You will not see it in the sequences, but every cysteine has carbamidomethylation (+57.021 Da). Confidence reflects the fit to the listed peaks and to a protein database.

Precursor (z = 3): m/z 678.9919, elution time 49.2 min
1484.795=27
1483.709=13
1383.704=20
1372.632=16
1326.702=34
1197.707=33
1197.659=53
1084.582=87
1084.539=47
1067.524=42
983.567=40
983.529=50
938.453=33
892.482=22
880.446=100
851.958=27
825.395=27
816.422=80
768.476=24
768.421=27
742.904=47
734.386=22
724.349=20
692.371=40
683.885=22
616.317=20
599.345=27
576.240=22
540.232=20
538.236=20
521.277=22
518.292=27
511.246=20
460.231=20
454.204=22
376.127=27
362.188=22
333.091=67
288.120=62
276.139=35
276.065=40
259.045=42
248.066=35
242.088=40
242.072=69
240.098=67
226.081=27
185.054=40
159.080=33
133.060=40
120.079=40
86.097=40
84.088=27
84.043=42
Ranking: {"DCGAFTGEITSQHLEELK": "secure, 99%"}
Molecular formula: C86H135N23O32S
Share of listed intensity explained: 52%
Backbone bonds with an ion: 11 of 17
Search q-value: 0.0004
From protein: Triosephosphate isomerase (tpiA, A0AB37V0P7)
Residues whose order the peaks leave open: D1-C2, S11-Q12, H13-L14, E15-K18
Fragment ions: imm. L/I 86.097; imm. F 120.079; a2 248.066; b2 276.065; GAF internal 276.139; TGE internal 288.120; b3 333.091; y4 518.292; y10 2+ 599.345; y12 2+ 692.371; y13-NH3 2+ 734.386; y13 2+ 742.904; y6 768.421; y14 2+ 816.422; y15 2+ 851.958; y16 2+ 880.446; y8 983.529; y9-NH3 1067.524; y9 1084.582; y10 1197.659; y11 1326.702; y12 1383.704; y13 1484.795

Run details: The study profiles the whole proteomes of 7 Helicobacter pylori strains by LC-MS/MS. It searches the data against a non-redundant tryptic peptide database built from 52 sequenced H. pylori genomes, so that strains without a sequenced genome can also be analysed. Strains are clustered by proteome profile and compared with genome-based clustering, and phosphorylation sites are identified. Enzyme used for proteolysis: trypsin.